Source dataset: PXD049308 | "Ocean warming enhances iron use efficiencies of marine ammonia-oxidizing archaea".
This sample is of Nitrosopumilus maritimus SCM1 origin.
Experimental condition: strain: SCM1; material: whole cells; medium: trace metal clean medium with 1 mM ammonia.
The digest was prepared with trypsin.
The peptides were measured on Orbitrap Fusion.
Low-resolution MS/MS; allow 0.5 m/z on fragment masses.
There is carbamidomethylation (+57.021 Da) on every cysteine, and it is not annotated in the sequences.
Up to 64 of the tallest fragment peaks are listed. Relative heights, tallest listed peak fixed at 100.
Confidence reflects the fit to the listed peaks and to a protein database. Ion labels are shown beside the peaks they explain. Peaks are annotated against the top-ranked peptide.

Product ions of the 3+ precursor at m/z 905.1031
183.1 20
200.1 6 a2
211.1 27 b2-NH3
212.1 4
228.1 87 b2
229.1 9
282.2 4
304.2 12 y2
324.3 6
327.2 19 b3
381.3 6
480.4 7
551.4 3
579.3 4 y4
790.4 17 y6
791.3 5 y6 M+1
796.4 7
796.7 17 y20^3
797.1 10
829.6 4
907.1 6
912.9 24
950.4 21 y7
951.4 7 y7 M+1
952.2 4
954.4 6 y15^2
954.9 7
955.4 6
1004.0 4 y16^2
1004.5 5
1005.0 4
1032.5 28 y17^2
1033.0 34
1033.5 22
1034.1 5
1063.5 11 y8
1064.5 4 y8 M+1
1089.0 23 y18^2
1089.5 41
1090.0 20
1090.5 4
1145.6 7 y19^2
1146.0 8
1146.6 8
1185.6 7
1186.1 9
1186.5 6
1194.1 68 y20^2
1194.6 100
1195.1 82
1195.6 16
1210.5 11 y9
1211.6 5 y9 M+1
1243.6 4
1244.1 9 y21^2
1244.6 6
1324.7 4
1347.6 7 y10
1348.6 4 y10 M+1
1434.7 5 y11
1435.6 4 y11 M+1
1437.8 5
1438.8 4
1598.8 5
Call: LNVPIIGVVENMSHFICPNCDER
Conf.: 0.99
Competing matches: none
Modifications: only the fixed ones
Calculated monoisotopic mass: 2712.2822 Da
Explained intensity: 44%
Bonds covered: 15 of 22
Protein: Iron-sulfur cluster carrier protein (Nmar_1234, A9A1F1)